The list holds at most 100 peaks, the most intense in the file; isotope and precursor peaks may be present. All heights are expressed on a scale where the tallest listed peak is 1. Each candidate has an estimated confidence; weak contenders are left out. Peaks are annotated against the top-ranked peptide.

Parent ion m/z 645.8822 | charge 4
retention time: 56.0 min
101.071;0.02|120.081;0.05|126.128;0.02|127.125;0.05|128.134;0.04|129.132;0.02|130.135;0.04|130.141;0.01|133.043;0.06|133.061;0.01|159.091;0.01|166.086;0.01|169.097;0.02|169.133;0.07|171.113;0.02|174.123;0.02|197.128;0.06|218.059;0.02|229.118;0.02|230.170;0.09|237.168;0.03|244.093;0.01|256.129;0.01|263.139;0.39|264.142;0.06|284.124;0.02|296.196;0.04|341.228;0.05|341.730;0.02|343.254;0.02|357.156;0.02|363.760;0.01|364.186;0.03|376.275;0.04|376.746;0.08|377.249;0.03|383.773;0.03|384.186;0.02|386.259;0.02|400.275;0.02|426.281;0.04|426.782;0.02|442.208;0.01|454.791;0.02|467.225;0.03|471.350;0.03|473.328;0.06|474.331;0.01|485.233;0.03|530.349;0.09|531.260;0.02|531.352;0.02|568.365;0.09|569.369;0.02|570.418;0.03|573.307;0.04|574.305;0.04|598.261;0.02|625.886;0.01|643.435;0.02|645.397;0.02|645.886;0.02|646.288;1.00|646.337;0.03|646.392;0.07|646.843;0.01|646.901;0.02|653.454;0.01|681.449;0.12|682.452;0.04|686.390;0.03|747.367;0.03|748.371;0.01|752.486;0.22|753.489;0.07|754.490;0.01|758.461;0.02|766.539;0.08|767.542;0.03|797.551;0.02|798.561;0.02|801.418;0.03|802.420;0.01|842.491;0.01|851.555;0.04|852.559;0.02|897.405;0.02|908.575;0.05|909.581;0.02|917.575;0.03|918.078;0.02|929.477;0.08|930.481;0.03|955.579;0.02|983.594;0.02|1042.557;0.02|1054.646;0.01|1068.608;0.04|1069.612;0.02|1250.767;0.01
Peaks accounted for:
101.071  Imm-Q
120.081  Imm-F
126.128  reporter
127.125  reporter
128.134  reporter
129.132  reporter
130.135  reporter
130.141  reporter
133.043  Imm-C(cam)
166.086  y1
230.170  cleaved tag
256.129  int(PAS)
263.139  y2
264.142  y2 iso1
296.196  int(PVV)
343.254  b1
357.156  int(C[+57.0215]PV)
364.186  y3
384.186  int(PASQ)
400.275  b2
485.233  int(PASQT)
568.365  b4
569.369  b4 iso1
570.418  int(VIK[+229.1629])
653.454  a5
681.449  b5
682.452  b5 iso1
747.367  y7
748.371  y7 iso1
752.486  b6
753.489  b6 iso1
754.490  b6 iso2
766.539  int(PVVIK[+229.1629])
767.542  int(PVVIK[+229.1629]) iso1
851.555  b7
852.559  b7 iso1
908.575  b8
909.581  b8 iso1
917.575  b14++
918.078  b14++ iso1
1068.608  b9
1069.612  b9 iso1
What it could be:
1. [+229.1629]-IGPALAVGC[+57.0215]PVVIK[+229.1629]PASQTPF | firm, 99%
Modifications: a TMT 6/10/11-plex tag on the N-terminus, carbamidomethylation on C9 and a TMT 6/10/11-plex tag on K14
Molecular formula: C114[13C]8H200N26[15N]2O30S
Error: +3.2 ppm
Intensity explained: 44%
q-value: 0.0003
Precursor neutral mass: 2579.500 Da
Cleavage: one end was not made by the enzyme

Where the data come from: This sample is of Oceanidesulfovibrio marinus origin. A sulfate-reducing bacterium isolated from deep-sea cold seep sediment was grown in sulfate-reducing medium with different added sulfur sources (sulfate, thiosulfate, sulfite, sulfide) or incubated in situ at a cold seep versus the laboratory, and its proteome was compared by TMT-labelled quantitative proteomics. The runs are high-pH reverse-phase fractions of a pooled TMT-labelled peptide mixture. Experimental condition: run type: fraction series; strain: CS1; material: cells. Proteins were proteolysed with trypsin. MS instrument: Q Exactive Plus | fragmentation: HCD.